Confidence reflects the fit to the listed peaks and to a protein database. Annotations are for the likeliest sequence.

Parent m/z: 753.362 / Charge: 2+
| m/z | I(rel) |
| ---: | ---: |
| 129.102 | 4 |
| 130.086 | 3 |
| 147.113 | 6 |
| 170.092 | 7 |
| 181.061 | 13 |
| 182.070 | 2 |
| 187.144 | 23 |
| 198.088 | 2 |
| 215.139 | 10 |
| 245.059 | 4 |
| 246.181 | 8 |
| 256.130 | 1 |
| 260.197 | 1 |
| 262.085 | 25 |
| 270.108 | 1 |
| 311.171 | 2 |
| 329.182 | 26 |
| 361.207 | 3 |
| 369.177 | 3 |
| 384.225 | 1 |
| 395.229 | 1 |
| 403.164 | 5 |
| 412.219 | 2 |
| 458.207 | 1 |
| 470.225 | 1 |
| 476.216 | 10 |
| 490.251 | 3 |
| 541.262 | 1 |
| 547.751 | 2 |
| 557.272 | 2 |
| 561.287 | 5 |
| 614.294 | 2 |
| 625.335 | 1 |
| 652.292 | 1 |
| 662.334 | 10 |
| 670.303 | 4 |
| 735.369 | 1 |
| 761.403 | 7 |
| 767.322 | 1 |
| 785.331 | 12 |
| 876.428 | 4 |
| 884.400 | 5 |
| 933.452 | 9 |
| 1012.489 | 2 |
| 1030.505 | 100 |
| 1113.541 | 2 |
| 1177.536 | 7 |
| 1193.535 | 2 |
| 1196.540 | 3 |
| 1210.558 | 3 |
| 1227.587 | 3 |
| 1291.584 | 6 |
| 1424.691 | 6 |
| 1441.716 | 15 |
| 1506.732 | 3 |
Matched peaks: {"147.113": "y(1) +K", "246.181": "y(2) +V", "361.207": "y(3) +D", "490.251": "y(4) +E", "561.287": "y(5) +A", "662.334": "y(6) +T", "761.403": "y(7) +V", "876.428": "y(8) +D", "933.452": "y(9) +G", "1030.505": "y(10) +P", "1177.536": "y(11) +M[+15.9949]", "1291.584": "y(12) +N", "215.139": "b(2) +TI", "329.182": "b(3) +N", "476.216": "b(4) +M[+15.9949]", "129.102": "y(1)-H2O", "130.086": "y(1)-NH3", "1012.489": "y(10)-H2O", "1113.541": "y(11)-CH4SO", "1227.587": "y(12)-CH4SO", "311.171": "b(3)-H2O", "412.219": "b(4)-CH4SO", "458.207": "b(4)-H2O", "1196.540": "b(12)-CH4SO", "187.144": "a(2)", "262.085": "NM[+15.9949] internal", "270.108": "PGD internal", "369.177": "PGDV internal", "470.225": "PGDVT internal", "541.262": "PGDVTA internal"}
First choice: TINM[+15.9949]PGDVTAEDVK
Assignment confidence: 99%
Also possible: none
Formula: C62H104N16O25S; Calculated monoisotopic mass: 1504.7079 Da; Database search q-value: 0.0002; Taxon: Nitrososphaera viennensis; Precursor neutral mass: 1504.709 Da; Order not shown by the fragments: T1-I2

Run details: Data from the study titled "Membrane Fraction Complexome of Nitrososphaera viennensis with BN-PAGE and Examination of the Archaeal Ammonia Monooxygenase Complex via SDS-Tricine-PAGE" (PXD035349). Organism: Nitrososphaera viennensis EN76. The sample: strain: EN76; material: membrane fraction; medium: freshwater medium with ammonium chloride and pyruvate; setting: continuous bioreactor culture; extract: n-dodecyl-beta-D-maltoside solubilised membrane proteins, gel bands. Cleavage enzyme: trypsin. Run on Q Exactive HF. Where isotope peaks gave a fragment's charge, it was converted to its singly charged m/z.